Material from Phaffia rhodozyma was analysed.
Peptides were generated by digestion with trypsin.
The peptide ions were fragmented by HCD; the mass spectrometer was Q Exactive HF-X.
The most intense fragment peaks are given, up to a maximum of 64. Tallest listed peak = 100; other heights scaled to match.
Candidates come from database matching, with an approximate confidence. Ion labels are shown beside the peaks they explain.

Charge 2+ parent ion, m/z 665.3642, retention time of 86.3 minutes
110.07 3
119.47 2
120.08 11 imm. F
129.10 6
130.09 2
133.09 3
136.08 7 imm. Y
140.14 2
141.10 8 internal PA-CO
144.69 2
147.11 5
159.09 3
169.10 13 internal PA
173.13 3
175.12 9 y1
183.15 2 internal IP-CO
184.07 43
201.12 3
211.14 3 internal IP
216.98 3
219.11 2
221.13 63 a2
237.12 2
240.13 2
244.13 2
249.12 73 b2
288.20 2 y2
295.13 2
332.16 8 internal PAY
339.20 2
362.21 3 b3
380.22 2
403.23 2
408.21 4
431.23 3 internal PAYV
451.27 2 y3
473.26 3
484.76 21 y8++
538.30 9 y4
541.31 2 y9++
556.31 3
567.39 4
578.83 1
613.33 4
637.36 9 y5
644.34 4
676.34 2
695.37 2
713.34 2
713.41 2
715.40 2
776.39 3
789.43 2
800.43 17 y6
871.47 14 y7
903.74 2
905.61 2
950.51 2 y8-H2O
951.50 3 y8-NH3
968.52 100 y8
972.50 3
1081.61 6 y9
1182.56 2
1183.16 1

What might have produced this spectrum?
TFIPAYVSYLR - 99%

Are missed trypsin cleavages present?
None were missed.

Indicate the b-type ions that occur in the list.
b2 and b3.

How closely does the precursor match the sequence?
The computed m/z is 665.3637; the error is therefore +0.7 ppm.